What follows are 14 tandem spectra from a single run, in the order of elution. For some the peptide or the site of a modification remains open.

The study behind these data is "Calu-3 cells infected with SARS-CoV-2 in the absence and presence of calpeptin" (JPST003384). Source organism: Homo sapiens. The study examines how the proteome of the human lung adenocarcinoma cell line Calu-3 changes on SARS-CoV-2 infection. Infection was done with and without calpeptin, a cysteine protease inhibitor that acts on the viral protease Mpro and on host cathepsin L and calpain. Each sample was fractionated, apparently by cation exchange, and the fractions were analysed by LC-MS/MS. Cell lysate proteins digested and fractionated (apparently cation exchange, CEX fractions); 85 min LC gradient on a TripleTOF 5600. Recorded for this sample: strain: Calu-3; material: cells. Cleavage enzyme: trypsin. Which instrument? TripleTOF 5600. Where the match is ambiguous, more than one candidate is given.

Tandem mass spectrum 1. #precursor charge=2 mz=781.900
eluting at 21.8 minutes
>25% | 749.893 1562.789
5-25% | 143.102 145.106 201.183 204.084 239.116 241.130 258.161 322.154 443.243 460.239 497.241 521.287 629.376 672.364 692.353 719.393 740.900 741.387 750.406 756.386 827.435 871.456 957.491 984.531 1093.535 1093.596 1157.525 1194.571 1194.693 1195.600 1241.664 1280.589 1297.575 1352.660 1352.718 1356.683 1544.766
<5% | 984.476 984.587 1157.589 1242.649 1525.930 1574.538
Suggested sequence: [iTRAQ8plex]-THEAQIQEM[Oxidation]R (confidence 90%)
Formula: C57[13C]7H107N20[15N]O22S | Calculated monoisotopic mass: 1561.7825 Da | Bond coverage: 5 of 9 | Species: Homo sapiens
Ion assignments:
| m/z | ion |
|---|---|
| 322.154 | y2 |
| 672.364 | b3 |
| 692.353 | y5 |
| 749.893 | precursor-CH4SO²⁺ |
| 827.435 | y7-CH4SO |
| 871.456 | b5 |
| 984.531 | b6 |
| 1093.535 | y9-CH4SO |
| 1157.525 | y9 |
| 1241.664 | b8 |
| 1562.789 | precursor |

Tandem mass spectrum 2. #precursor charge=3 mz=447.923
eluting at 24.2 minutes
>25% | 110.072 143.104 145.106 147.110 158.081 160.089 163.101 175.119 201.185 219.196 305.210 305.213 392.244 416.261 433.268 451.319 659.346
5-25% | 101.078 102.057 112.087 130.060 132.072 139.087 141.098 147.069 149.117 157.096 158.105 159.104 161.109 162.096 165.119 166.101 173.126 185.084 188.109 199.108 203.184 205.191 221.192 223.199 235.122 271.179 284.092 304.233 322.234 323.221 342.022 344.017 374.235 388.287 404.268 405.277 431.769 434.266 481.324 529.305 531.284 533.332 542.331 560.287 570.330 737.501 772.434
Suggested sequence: [iTRAQ8plex]-QHIQDGALR (confidence 99%)
Formula: C50[13C]7H96N19[15N]O17 | Calculated monoisotopic mass: 1340.7468 Da | Bond coverage: 6 of 8 | Species: Homo sapiens
Ion assignments:
| m/z | ion |
|---|---|
| 110.072 | imm H |
| 112.087 | imm R-NH3 |
| 175.119 | y1 |
| 271.179 | y2-NH3 |
| 305.213 | intact tag |
| 405.277 | a1 |
| 416.261 | y4 |
| 433.268 | b1 |
| 531.284 | y5 |
| 542.331 | a2 |
| 570.330 | b2 |
| 659.346 | y6 |
| 772.434 | y7 |

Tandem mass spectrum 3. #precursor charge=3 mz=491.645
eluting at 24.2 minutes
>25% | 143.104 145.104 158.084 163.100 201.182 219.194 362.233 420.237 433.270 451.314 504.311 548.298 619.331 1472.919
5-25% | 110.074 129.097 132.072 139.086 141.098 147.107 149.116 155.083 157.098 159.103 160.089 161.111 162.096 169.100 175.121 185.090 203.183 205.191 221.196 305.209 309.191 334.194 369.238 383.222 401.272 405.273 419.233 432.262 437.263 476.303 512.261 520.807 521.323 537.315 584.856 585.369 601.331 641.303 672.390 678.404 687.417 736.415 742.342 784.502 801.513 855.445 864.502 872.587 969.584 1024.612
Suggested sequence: [iTRAQ8plex]-GAAPAPPRK[iTRAQ8plex] (confidence 95%)
Formula: C52[13C]14H113N19[15N]2O16 | Calculated monoisotopic mass: 1471.9085 Da | Bond coverage: 5 of 8 | Species: Homo sapiens
Ion assignments:
| m/z | ion |
|---|---|
| 305.209 | intact tag |
| 362.233 | b1 |
| 401.272 | y4²⁺ |
| 405.273 | a2 |
| 433.270 | b2 |
| 451.314 | y1 |
| 504.311 | b3 |
| 672.390 | b5 |
| 784.502 | y4-NH3 |
| 801.513 | y4 |
| 1472.919 | precursor |

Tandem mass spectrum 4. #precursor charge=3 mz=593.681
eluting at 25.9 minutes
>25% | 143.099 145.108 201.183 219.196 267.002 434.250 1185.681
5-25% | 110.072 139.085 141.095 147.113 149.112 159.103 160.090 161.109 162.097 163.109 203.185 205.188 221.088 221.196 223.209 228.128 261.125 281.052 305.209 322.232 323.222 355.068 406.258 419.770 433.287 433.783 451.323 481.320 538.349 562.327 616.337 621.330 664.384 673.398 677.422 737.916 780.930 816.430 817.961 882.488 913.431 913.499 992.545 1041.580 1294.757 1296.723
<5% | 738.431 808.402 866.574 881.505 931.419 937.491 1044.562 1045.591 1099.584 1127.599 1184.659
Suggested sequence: [iTRAQ8plex]-EK[iTRAQ8plex]PYDSK[iTRAQ8plex] (confidence 95%)
Formula: C59[13C]21H131N18[15N]3O23 | Calculated monoisotopic mass: 1778.0342 Da | Bond coverage: 5 of 6 | Species: Homo sapiens
Ion assignments:
| m/z | ion |
|---|---|
| 305.209 | intact tag |
| 406.258 | a1 |
| 433.783 | b2²⁺ |
| 434.250 | b1 |
| 451.323 | y1 |
| 538.349 | y2 |
| 664.384 | y6-H2O²⁺ |
| 673.398 | y6²⁺ |
| 816.430 | y4 |
| 913.499 | y5 |

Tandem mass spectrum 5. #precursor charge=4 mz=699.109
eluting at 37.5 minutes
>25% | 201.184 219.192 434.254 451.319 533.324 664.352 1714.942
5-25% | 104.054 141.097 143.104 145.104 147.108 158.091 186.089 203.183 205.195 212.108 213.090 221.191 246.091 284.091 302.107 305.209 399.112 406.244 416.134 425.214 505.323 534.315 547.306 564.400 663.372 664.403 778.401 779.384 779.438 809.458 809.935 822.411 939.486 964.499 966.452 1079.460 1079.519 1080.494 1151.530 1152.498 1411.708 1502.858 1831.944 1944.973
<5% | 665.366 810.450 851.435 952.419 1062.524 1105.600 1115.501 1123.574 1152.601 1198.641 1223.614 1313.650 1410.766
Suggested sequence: [iTRAQ8plex]-EVMNADDPDLQRPDEEAIK[iTRAQ8plex] (confidence 99%)
Formula: C104[13C]14H193N31[15N]2O42S | Calculated monoisotopic mass: 2792.4112 Da | Bond coverage: 10 of 18 | Species: Homo sapiens
Ion assignments:
| m/z | ion |
|---|---|
| 104.054 | imm M |
| 246.091 | internal MN |
| 305.209 | intact tag |
| 434.254 | b1 |
| 451.319 | y1 |
| 505.323 | a2 |
| 533.324 | b2 |
| 564.400 | y2 |
| 664.352 | b3 |
| 778.401 | b4 |
| 964.499 | y14-NH3²⁺ |
| 1079.519 | b7 |
| 1105.600 | y7 |
| 1115.501 | b17²⁺ |
| 1502.858 | y10 |
| 1714.942 | y12 |
| 1944.973 | y14 |

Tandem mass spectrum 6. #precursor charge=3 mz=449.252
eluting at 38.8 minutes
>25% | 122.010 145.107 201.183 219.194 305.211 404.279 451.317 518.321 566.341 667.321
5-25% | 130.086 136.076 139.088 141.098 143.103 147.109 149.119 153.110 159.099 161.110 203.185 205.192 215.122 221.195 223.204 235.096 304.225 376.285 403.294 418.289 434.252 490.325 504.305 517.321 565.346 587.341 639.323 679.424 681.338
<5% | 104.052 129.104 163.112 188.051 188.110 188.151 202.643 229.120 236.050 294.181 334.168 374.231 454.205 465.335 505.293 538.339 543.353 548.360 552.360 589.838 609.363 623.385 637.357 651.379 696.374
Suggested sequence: [iTRAQ8plex]-AAALC[Methylthio]DK[iTRAQ8plex] (confidence 40%) or [iTRAQ8plex]-AAAC[Methylthio]LDK[iTRAQ8plex] (confidence 30%)
Ion assignments, assuming the first:
| m/z | ion |
|---|---|
| 305.211 | intact tag |
| 451.317 | y1 |
| 490.325 | a3 |
| 518.321 | b3 |
| 566.341 | y2 |

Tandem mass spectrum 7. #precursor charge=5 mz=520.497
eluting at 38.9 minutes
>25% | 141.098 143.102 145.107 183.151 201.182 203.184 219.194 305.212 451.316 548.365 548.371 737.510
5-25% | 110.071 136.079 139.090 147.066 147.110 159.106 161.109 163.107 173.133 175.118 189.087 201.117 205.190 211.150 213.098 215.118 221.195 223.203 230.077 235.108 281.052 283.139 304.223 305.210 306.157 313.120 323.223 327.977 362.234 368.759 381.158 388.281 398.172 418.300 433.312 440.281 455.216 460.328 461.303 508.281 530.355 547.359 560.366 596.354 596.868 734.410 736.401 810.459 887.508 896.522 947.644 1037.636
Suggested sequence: [iTRAQ8plex]-K[iTRAQ8plex]PIEDPANDTVDFPK[iTRAQ8plex] (confidence 90%)
Formula: C96[13C]21H188N27[15N]3O35 | Calculated monoisotopic mass: 2597.4469 Da | Bond coverage: 6 of 14 | Species: Homo sapiens
Ion assignments:
| m/z | ion |
|---|---|
| 283.139 | internal PAN |
| 305.212 | intact tag |
| 451.316 | y1 |
| 530.355 | y2-H2O |
| 548.371 | y2 |
| 596.354 | b5²⁺ |
| 737.510 | b1 |
| 810.459 | y4 |
| 947.644 | b3 |

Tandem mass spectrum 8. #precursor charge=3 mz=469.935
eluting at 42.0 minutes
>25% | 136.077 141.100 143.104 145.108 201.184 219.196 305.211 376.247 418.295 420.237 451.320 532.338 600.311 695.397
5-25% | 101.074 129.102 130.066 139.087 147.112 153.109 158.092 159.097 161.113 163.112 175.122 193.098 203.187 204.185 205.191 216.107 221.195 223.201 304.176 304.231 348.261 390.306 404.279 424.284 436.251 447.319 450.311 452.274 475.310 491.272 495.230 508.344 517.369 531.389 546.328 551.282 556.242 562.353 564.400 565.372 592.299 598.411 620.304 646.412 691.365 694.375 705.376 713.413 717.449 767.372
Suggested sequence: [iTRAQ8plex]-AVGYIC[Methylthio]K[iTRAQ8plex] (confidence 98%)
Formula: C49[13C]14H106N14[15N]2O15S2 | Calculated monoisotopic mass: 1406.7875 Da | Bond coverage: 6 of 6 | Species: Homo sapiens
Ion assignments:
| m/z | ion |
|---|---|
| 136.077 | imm Y |
| 305.211 | intact tag |
| 348.261 | a1 |
| 376.247 | b1 |
| 447.319 | a2 |
| 451.320 | y1 |
| 475.310 | b2 |
| 532.338 | b3 |
| 600.311 | y2 |
| 695.397 | b4 |

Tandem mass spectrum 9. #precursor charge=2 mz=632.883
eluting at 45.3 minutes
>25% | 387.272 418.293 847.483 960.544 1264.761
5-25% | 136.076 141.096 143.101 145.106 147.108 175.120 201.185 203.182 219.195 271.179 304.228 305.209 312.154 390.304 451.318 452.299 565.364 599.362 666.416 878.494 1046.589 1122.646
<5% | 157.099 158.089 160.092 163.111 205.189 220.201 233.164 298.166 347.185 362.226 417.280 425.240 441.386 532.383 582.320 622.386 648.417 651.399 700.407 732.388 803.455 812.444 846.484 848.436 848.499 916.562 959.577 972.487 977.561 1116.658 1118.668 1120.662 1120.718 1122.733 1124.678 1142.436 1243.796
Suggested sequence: [iTRAQ8plex]-LFTPDVIR (confidence 98%)
Formula: C52[13C]7H97N14[15N]O15 | Calculated monoisotopic mass: 1263.7494 Da | Bond coverage: 6 of 7 | Species: Homo sapiens
Ion assignments:
| m/z | ion |
|---|---|
| 175.120 | y1 |
| 271.179 | y2-NH3 |
| 312.154 | internal PDV |
| 387.272 | y3 |
| 390.304 | a1 |
| 418.293 | b1 |
| 425.240 | internal PDVI |
| 565.364 | b2 |
| 582.320 | y5-NH3 |
| 599.362 | y5 |
| 666.416 | b3 |
| 700.407 | y6 |
| 847.483 | y7 |
| 878.494 | b5 |
| 977.561 | b6 |
| 1264.761 | precursor |

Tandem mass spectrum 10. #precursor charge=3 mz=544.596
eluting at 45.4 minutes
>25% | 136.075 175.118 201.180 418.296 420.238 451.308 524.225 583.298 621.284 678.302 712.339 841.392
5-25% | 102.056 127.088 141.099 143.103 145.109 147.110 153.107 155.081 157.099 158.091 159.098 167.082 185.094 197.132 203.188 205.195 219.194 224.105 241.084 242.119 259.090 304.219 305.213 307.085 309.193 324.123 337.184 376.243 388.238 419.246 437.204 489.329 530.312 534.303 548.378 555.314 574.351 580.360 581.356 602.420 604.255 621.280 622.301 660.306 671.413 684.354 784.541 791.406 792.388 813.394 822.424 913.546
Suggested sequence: [iTRAQ8plex]-DYEEIGPSIC[Methylthio]R (confidence 99%)
Formula: C62[13C]7H110N17[15N]O23S2 | Calculated monoisotopic mass: 1630.7638 Da | Bond coverage: 9 of 10 | Species: Homo sapiens
Ion assignments:
| m/z | ion |
|---|---|
| 102.056 | imm E |
| 136.075 | imm Y |
| 155.081 | internal GP |
| 158.091 | y1-NH3 |
| 175.118 | y1 |
| 259.090 | internal EE |
| 305.213 | intact tag |
| 307.085 | y2-NH3 |
| 420.238 | b1 |
| 437.204 | y3 |
| 524.225 | y4 |
| 555.314 | a2 |
| 583.298 | b2 |
| 604.255 | y5-NH3 |
| 621.284 | y5 |
| 660.306 | y6-H2O |
| 678.302 | y6 |
| 684.354 | a3 |
| 712.339 | b3 |
| 791.406 | y7 |
| 813.394 | a4 |
| 841.392 | b4 |

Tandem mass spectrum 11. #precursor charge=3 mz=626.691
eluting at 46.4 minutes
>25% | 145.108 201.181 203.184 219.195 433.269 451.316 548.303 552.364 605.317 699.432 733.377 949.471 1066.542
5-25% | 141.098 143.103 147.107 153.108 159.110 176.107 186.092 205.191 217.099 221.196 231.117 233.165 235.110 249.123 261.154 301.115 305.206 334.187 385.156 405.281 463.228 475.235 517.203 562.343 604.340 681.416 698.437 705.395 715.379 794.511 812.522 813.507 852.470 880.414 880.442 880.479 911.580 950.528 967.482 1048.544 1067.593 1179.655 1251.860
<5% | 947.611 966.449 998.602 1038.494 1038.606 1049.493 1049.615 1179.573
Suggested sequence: [iTRAQ8plex]-QDGQFSVLFTK[iTRAQ8plex] (confidence 99%)
Formula: C72[13C]14H136N20[15N]2O24 | Calculated monoisotopic mass: 1877.0508 Da | Bond coverage: 9 of 10 | Species: Bos taurus
Ion assignments:
| m/z | ion |
|---|---|
| 249.123 | internal FT |
| 301.115 | internal DGQ |
| 433.269 | b1 |
| 451.316 | y1 |
| 552.364 | y2 |
| 605.317 | b3 |
| 681.416 | y3-H2O |
| 699.432 | y3 |
| 733.377 | b4 |
| 794.511 | y4-H2O |
| 812.522 | y4 |
| 880.442 | b5 |
| 911.580 | y5 |
| 949.471 | b6-H2O |
| 967.482 | b6 |
| 1066.542 | b7 |

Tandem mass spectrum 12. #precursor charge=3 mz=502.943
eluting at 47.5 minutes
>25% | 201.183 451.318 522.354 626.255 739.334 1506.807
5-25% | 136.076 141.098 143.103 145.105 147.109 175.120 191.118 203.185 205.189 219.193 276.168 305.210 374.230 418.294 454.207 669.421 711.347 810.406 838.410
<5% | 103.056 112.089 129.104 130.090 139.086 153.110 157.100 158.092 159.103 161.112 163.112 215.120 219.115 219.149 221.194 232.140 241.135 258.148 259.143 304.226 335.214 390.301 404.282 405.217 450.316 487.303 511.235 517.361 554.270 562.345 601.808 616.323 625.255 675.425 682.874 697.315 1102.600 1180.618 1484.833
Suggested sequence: [iTRAQ8plex]-C[Methylthio]GDLVFAK[iTRAQ8plex] (confidence 90%)
Formula: C53[13C]14H111N15[15N]2O17S2 | Calculated monoisotopic mass: 1505.8196 Da | Bond coverage: 6 of 7 | Species: Homo sapiens
Ion assignments:
| m/z | ion |
|---|---|
| 305.210 | intact tag |
| 335.214 | y3²⁺ |
| 451.318 | y1 |
| 454.207 | b1 |
| 522.354 | y2 |
| 626.255 | b3 |
| 669.421 | y3 |
| 711.347 | a4 |
| 739.334 | b4 |
| 838.410 | b5 |

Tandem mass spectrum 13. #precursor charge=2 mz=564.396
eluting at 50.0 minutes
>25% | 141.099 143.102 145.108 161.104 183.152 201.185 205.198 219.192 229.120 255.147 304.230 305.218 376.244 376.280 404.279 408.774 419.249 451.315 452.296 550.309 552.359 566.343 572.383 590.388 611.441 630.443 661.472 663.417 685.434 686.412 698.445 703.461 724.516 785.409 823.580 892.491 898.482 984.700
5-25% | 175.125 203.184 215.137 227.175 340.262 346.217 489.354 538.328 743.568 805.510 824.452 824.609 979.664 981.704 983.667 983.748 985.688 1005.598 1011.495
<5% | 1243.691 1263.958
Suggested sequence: [iTRAQ8plex]-VILILPR (confidence 65%)
Ion assignments:
| m/z | ion |
|---|---|
| 255.147 | y2-NH3 |
| 376.280 | a1 |
| 404.279 | b1 |
| 630.443 | b3 |
| 724.516 | y6 |

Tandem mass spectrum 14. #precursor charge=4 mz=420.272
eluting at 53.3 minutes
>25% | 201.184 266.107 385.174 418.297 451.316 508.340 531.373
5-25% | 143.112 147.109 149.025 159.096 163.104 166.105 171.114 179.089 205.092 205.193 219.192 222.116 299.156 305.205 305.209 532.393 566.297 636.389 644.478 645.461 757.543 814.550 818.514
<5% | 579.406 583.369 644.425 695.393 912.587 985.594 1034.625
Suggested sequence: [iTRAQ8plex]-ILILGLDGAGK[iTRAQ8plex] (confidence 99%)
Formula: C63[13C]14H136N18[15N]2O20 | Calculated monoisotopic mass: 1677.0650 Da | Bond coverage: 7 of 10 | Species: Homo sapiens
Ion assignments:
| m/z | ion |
|---|---|
| 305.209 | intact tag |
| 418.297 | b1 |
| 451.316 | y1 |
| 508.340 | y2 |
| 531.373 | b2 |
| 636.389 | y4 |
| 757.543 | b4 |
| 1034.625 | y8 |